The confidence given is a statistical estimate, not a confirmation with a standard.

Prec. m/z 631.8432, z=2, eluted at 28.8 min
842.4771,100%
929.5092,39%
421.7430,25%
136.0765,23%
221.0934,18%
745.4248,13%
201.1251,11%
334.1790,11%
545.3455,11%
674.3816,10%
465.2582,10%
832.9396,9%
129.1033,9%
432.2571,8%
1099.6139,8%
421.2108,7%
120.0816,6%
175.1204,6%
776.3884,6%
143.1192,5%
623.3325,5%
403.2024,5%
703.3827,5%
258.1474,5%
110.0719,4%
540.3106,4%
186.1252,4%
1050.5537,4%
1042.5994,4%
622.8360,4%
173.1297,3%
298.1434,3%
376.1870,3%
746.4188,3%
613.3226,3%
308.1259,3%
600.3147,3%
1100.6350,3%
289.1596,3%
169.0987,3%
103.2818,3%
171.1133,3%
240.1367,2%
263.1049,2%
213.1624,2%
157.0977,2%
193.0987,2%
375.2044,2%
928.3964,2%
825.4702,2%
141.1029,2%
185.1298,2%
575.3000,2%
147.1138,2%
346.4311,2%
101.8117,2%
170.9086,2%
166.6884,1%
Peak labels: 175.1204: y1 +R, 432.2571: y4 +SAV, 545.3455: y5 +L, 674.3816: y6 +E, 745.4248: y7 +A, 842.4771: y8 +P, 421.7430: y8^2, 929.5092: y9 +S, 465.2582: y9^2, 1042.5994: y10 +L, 1099.6139: y11 +G, 221.0934: b2 +YG, 334.1790: b3 +L, 421.2108: b4 +S, 403.2024: b4-18, 193.0987: a2, 622.8360: parent-18^2, 623.3325: parent-17^2, 141.1029: internal PA-28, 143.1192: internal GL-28, 169.0987: internal PA, 171.1133: internal GL, 173.1297: internal LS-28, 201.1251: internal LS, 240.1367: internal GLS-18, 258.1474: internal GLS, 298.1434: internal PAE, 136.0765: Imm-Y
Ranked matches: {"YGLSPAELSAVR": "99%"}
Theoretical neutral mass: 1261.6667 Da; Share of listed intensity explained: 78%; Precursor neutral mass: 1261.672 Da; Order not shown by the fragments: S9-V11

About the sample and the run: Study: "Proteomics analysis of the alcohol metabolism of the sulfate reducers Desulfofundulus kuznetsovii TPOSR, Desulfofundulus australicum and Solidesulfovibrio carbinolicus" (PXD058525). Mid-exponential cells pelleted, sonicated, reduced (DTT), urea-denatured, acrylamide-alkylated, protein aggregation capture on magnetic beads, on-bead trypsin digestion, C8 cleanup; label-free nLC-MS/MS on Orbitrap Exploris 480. Sample conditions: material: cells; genotype: wild type; treatment: electron donor: methanol; dose: 20 mM; medium: sulfate basal medium with cobalt and vitamin B12; time: mid-exponential phase. The protease here was trypsin. Acquisition details: instrument Orbitrap Exploris 480, fragmentation HCD.